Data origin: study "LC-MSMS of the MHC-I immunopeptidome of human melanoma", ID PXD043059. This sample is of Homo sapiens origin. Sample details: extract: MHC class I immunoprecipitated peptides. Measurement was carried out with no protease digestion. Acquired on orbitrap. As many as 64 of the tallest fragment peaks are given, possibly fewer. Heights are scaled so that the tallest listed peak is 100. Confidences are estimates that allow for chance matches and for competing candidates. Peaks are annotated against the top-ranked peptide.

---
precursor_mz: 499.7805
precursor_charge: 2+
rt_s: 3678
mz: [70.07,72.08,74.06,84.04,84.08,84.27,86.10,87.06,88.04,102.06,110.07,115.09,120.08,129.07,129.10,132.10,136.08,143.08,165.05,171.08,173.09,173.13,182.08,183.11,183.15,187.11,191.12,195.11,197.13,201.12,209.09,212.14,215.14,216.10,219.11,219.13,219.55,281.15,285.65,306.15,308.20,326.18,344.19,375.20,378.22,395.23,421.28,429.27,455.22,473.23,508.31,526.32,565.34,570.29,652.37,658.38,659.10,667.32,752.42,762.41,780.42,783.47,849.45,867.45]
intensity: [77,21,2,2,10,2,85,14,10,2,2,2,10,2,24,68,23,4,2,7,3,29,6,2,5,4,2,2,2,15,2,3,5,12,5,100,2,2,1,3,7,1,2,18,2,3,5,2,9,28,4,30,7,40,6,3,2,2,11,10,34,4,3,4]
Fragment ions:
132.10: y1 +L
219.13: y2 +S
429.27: y4 +PL
526.32: y5 +P
783.47: y7 +KE
216.10: b2 +NT
344.19: b3 +K
473.23: b4 +E
570.29: b5 +P
285.65: b5++
780.42: b7 +PL
867.45: b8 +S
201.12: y2-H2O
508.31: y5-H2O
326.18: b3-H2O
455.22: b4-H2O
762.41: b7-H2O
849.45: b8-H2O
87.06: a1
195.11: int. PP
308.20: int. PPL
395.23: int. PPLS
70.07: imm(P)
74.06: imm(T)
84.04: imm(E-H2O)
84.08: imm(K-NH3)
86.10: imm(L/I)
102.06: imm(E)
Matches:
  NTKEPPLSL, 99%
Modifications: none; Precursor error: +2.0 ppm; Bond coverage: 6 of 8; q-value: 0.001; Protein match: Interleukin enhancer-binding factor 3 (ILF3, Q12906); Organism: Homo sapiens; Precursor neutral mass: 997.546 Da; Residues whose order the peaks leave open: N1-T2, P6-L7